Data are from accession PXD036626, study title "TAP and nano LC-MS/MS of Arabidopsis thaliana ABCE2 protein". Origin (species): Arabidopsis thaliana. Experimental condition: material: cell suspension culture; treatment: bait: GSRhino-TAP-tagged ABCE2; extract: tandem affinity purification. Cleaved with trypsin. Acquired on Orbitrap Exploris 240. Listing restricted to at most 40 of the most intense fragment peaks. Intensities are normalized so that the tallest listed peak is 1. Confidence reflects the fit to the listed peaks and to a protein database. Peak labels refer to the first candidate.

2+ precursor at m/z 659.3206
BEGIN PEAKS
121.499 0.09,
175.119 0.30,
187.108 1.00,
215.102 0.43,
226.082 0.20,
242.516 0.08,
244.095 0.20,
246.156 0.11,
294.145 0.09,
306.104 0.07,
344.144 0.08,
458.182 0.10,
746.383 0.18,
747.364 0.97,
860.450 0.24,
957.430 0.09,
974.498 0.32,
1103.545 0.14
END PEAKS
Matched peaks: 175.119 = y1 +R | 747.364 = y7 | 860.450 = y8 +L | 974.498 = y9 +N | 1103.545 = y10 +E | 215.102 = b2 +DV | 344.144 = b3 +E | 458.182 = b4 +N | 187.108 = a2 | 226.082 = int EN-H2O | 244.095 = int EN
Proposed peptide: DVENLSGGELQ[+0.9840]R (confidence 0.80)